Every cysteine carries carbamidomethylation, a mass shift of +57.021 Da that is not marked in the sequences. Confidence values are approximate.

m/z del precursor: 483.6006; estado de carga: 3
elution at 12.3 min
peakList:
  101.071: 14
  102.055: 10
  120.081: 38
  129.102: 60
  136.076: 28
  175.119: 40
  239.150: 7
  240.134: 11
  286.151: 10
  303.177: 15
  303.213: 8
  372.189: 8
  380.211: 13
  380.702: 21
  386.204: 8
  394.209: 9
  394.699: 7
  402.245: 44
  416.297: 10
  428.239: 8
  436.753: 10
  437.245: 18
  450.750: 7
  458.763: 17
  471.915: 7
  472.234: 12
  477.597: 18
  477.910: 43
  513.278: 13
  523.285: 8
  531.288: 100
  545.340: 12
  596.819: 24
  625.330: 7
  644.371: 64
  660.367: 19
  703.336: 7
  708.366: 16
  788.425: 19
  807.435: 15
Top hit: QKKQEYLEVQR
Confidence in the match: 99%
PTMs: none; Formula: C63H105N19O20; Calculated mass: 1447.7783 Da; Explained intensity: 61%; Bonds covered: 7 of 10; Protein: Hepatocyte growth factor-regulated tyrosine kinase substrate (HGS, O14964); Location: 519-529; Organism: Homo sapiens; Order not shown by the fragments: Q1-K2, K3-E5
What each peak is: [(101.071, "a1"), (102.055, "imm. E"), (120.081, "b2-18^2"), (136.076, "imm. Y"), (175.119, "y1"), (239.150, "b2-18"), (240.134, "b2-17"), (286.151, "y2-17"), (303.177, "y2"), (386.204, "internal KQE"), (394.209, "b6-18^2"), (394.699, "b6-17^2"), (402.245, "y3"), (450.750, "b7-18^2"), (477.597, "p-18^3"), (513.278, "y4-18"), (531.288, "y4"), (596.819, "y9^2"), (625.330, "b5-17"), (644.371, "y5"), (807.435, "y6")]
Likely co-fragmented peptide: QEFEKQDELKR, charge 3, m/z 483.92; its peaks: y2 303.213, y3 416.297, y4 545.340, y5 660.367, y6 788.425

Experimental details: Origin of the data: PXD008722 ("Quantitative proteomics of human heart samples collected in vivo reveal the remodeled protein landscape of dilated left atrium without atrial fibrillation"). Sample: Homo sapiens. The sample: material: right atrium biopsy; clinical group: mitral valve regurgitation; fraction: 7. The protease used was trypsin. Fragmentation was carried out by HCD, with Q Exactive as the instrument.